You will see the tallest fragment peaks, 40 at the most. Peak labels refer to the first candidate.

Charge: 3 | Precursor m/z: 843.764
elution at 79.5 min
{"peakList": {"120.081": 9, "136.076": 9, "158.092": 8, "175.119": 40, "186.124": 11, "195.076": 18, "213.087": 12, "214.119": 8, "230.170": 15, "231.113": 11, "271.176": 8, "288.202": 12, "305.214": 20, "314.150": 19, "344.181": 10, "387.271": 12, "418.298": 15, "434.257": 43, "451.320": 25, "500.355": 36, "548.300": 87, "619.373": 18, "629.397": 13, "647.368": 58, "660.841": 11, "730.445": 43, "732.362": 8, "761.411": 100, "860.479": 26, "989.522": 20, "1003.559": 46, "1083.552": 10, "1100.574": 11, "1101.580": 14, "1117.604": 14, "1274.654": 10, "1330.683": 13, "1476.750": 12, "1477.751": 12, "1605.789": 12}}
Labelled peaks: 761.411: b4, 548.300: b2, 647.368: b3, 1003.559: y8, 730.445: y6, 434.257: b1, 175.119: y1, 500.355: y4, 860.479: b5, 305.214: tag ion, 989.522: b6, 619.373: a3, 1117.604: y9, 629.397: y5, 1477.751: y12-CH4SO M+1, 1605.789: y13-CH4SO, 288.202: y2, 1476.750: y12-CH4SO, 387.271: y3, 186.124: int NV-CO, 344.181: int ITE, 120.081: imm(F), 214.119: int NV, 271.176: y2-NH3, 158.092: y1-NH3
Ranking:
  (tmtpro)-ENVNVEEM(ox)FNC(cam)ITELVLR (confidence 0.90)
Calculated monoisotopic mass: 2528.2576 Da
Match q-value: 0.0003
Protein match: Ras-related protein Rab-35 (Rab35, Q5U316)
Protein positions: 153-170
Organism: Rattus norvegicus

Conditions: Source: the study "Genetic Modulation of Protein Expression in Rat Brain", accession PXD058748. The analysed material came from Rattus norvegicus. Experimental condition: material: whole brain. For digestion, trypsin was used. Spectra were acquired by HCD fragmentation; the instrument was Orbitrap Fusion.